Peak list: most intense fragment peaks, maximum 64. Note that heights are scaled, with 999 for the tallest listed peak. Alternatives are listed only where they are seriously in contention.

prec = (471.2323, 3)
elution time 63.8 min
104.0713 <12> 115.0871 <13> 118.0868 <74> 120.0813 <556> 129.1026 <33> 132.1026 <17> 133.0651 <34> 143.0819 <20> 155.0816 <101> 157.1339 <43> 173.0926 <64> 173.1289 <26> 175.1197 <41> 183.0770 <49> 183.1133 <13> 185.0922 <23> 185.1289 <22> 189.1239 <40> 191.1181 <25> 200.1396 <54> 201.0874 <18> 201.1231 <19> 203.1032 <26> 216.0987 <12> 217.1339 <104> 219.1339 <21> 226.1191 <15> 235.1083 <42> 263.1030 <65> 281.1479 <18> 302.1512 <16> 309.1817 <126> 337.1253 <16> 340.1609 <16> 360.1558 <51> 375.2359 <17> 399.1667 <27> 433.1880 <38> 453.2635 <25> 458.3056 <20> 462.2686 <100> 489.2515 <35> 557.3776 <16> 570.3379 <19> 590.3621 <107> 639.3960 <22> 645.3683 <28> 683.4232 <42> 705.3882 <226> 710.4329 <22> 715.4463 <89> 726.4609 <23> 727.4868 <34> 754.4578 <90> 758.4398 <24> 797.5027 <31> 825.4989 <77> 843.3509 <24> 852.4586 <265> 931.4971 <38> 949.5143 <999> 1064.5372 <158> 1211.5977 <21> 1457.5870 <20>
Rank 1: EAFDPFDKSSLR - near certain
PTMs: none | Elemental formula: C63H94N16O21 | Calculated monoisotopic mass: 1410.6779 Da | Precursor error: -2.0 ppm | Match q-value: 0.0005 | Protein's organism: Homo sapiens | Measured neutral mass: 1410.675 Da | Order taken from the database: E1-A2, S10-L11
Labelled peaks:
  120.0813 Imm-F
  173.0926 a2
  173.1289 internal-SL-CO
  175.1197 y1
  183.0770 b2-H2O
  183.1133 internal-SL-H2O
  201.0874 b2
  201.1231 internal-SL
  235.1083 internal-FD-CO
  263.1030 internal-FD
  360.1558 internal-FDP
  375.2359 y3
  462.2686 y4
  590.3621 y5
  705.3882 y6
  852.4586 y7
  931.4971 y8-H2O
  949.5143 y8
  1064.5372 y9
  1211.5977 y10

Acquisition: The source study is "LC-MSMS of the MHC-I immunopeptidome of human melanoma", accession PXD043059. The analysed material came from Homo sapiens. Experimental condition: extract: MHC class I immunoprecipitated peptides. Digestion: none; peptides measured without protease treatment. The measurements were made on orbitrap.